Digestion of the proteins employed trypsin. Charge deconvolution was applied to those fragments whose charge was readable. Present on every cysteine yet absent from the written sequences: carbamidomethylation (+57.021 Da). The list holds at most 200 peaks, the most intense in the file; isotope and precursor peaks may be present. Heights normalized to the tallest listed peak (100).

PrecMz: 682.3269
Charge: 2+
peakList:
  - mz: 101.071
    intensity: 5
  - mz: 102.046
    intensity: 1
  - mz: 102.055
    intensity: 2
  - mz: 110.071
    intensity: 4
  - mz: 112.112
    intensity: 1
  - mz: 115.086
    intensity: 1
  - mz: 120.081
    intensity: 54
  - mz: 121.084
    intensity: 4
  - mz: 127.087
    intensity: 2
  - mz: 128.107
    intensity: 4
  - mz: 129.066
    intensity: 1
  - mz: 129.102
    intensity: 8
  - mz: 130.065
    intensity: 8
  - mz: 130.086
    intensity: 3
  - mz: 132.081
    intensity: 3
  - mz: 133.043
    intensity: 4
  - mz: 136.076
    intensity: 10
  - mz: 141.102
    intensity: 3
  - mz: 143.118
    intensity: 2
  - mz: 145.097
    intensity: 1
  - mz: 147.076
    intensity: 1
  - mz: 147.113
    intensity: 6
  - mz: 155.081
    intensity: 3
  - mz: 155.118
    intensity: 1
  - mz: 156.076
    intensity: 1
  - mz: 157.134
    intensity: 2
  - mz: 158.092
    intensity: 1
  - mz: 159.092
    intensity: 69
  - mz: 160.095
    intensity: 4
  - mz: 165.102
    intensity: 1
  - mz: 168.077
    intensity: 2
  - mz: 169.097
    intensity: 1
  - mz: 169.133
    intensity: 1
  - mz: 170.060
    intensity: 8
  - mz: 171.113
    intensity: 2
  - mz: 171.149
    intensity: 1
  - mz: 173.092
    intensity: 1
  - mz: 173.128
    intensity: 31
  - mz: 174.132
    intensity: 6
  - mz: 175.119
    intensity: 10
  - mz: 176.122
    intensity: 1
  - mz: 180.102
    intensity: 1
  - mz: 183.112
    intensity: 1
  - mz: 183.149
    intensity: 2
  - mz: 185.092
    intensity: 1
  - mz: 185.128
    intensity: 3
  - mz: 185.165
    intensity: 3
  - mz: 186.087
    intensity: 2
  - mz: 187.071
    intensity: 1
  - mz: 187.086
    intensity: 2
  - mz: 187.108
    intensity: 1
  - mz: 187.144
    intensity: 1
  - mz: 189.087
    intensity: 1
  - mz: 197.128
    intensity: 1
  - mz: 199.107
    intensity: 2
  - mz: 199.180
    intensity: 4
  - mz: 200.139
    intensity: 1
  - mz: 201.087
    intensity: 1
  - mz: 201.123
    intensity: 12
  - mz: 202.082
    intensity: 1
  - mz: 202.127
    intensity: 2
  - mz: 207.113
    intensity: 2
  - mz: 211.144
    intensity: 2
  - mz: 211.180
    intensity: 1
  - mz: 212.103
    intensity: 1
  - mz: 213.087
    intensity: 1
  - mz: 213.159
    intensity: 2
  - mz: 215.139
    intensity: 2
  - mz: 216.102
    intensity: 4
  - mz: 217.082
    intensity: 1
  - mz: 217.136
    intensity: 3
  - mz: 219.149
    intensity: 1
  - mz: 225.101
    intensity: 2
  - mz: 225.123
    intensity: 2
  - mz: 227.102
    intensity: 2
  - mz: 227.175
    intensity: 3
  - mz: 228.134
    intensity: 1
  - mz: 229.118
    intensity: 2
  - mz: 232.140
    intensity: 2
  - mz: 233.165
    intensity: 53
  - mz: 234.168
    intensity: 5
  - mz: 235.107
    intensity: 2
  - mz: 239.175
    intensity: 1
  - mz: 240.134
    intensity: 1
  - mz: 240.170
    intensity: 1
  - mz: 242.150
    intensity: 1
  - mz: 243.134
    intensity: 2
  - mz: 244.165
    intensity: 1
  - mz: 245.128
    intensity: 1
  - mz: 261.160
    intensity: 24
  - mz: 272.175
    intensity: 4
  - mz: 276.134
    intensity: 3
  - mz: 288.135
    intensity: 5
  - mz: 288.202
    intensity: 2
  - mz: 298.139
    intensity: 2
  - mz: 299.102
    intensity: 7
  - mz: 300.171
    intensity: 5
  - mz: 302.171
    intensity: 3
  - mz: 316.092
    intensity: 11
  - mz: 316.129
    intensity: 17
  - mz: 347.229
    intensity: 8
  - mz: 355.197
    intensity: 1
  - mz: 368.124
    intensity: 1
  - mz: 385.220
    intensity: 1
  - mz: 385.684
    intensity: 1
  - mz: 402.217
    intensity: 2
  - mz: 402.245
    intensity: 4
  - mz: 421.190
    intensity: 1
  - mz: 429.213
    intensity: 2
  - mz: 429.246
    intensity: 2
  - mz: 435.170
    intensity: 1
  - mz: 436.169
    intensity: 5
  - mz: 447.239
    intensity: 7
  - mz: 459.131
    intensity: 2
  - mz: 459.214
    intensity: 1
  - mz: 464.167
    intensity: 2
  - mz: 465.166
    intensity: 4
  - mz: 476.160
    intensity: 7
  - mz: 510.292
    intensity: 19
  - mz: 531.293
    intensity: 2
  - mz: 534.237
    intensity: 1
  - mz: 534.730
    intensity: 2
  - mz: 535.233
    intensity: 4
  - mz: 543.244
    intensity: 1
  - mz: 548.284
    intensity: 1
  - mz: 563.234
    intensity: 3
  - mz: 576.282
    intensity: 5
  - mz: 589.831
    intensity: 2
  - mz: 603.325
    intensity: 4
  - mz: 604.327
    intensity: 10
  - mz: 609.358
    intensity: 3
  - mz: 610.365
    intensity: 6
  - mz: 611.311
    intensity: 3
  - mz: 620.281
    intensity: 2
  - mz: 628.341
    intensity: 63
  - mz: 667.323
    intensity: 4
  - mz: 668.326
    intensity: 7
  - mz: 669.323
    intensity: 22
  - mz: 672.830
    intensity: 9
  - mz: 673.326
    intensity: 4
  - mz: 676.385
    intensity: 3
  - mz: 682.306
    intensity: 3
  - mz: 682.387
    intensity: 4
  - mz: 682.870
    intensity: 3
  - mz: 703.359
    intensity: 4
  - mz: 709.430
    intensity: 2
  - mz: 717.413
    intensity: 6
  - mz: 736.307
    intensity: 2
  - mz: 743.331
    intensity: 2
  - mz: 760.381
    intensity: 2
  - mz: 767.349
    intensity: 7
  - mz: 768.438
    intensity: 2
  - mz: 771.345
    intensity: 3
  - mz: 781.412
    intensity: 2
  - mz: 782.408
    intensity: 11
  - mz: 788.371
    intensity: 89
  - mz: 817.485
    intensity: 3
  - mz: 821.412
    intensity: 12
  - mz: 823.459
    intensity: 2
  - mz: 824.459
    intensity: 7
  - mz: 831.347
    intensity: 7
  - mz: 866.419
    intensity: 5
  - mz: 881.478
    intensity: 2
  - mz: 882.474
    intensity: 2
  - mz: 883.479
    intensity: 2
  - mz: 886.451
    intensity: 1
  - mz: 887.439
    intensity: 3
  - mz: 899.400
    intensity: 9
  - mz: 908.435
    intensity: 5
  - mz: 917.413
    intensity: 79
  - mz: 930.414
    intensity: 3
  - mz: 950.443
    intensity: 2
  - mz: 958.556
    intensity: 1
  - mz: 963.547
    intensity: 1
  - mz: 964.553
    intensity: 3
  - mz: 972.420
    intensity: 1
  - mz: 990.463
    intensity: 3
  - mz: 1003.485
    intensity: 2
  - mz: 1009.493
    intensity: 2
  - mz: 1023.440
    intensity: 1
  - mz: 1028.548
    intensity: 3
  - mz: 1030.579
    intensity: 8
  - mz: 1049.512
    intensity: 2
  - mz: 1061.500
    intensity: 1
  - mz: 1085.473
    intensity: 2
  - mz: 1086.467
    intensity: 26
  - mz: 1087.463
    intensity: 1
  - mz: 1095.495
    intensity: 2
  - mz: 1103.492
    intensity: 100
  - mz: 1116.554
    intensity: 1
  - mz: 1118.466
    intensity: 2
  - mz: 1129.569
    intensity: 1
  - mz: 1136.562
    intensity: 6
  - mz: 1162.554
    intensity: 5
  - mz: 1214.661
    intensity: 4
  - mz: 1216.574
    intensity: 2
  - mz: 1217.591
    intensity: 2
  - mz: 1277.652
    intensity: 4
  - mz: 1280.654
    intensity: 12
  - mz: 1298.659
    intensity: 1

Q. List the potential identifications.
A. FLWECPENLR
Certainty: near certain, 99%

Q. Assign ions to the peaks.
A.
175.119: y1
288.202: y2
402.245: y3
531.293: y4
628.341: y5
788.371: y6
917.413: y7
459.214: y7^2
1103.492: y8
1216.574: y9
261.160: b2
447.239: b3
576.282: b4
736.307: b5
158.092: y1-NH3
385.220: y3-NH3
611.311: y5-NH3
771.345: y6-NH3
385.684: y6-H2O^2
899.400: y7-H2O
1085.473: y8-H2O
1086.467: y8-NH3
543.244: y8-H2O^2
233.165: a2
548.284: a4
199.107: internal PE-CO
200.139: internal NL-CO
227.102: internal PE
228.134: internal NL
272.175: internal LW-CO
288.135: internal WE-CO
300.171: internal LW
316.129: internal WE
429.213: internal LWE
476.160: internal WEC
102.055: immonium E
120.081: immonium F
133.043: immonium C(cam)
159.092: immonium W
121.084: immonium F 13C
160.095: immonium W 13C
176.122: y1 13C
234.168: a2 13C
1087.463: y8-NH3 13C

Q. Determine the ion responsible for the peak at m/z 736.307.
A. That peak, m/z 736.307, is b5: the first 5 residues (FLWEC), charge 1+.

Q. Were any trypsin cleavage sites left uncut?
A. No.

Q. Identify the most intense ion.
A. m/z 1103.492 is identified as y8, representing the last 8 residues (WECPENLR), charge 1+.

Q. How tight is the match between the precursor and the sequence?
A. Theoretical m/z = 682.3268, thus error = +0.1 ppm.